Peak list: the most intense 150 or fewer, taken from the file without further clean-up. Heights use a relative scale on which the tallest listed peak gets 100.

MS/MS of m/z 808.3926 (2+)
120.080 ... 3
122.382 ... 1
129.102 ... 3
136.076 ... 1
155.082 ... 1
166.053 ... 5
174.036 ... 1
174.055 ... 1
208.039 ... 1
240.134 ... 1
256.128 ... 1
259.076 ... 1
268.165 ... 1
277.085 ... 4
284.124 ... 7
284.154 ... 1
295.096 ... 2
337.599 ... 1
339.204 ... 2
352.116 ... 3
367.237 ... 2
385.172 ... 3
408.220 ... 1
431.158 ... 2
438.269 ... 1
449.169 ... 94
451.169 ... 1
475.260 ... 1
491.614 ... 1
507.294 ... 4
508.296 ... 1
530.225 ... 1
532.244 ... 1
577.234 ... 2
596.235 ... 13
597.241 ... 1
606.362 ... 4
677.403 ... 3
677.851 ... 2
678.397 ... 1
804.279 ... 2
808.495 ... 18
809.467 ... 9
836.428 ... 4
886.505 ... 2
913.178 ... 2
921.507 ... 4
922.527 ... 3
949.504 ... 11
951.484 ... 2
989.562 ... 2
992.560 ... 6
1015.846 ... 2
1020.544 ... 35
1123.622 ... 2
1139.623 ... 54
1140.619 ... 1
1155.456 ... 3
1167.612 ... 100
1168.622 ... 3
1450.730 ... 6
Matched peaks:
- y1 +M(+15.99), 166.053
- y2 +E, 295.096
- y3 +G, 352.116
- y4 +P, 449.169
- y5 +F, 596.235
- b7, 836.428
- b8 +L, 949.504
- b8²⁺, 475.260
- b9 +A, 1020.544
- b10 +F, 1167.612
- b13 +PGE, 1450.730
- y2-H2O, 277.085
- y4-CH4SO, 385.172
- y4-H2O, 431.158
- a8, 921.507
- a10, 1139.623
- internal PG, 155.082
- internal PGE, 284.124
- F immonium, 120.080
- Y immonium, 136.076
- y5 isotope, 597.241
- a10 isotope, 1140.619
- b10 isotope, 1168.622
Ranked matches:
- SRTQVTYLAFPGEM(+15.99) (confident, 99%)
Mods: oxidation on M14; Explained intensity: 79%; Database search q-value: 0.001; Organism: Homo sapiens; Observed mass: 1614.771 Da

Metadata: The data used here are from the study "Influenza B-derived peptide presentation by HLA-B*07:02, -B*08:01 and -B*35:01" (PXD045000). Material from Homo sapiens was analysed. The analysis was done without digesting the sample with a protease. Instrument of acquisition: Q Exactive.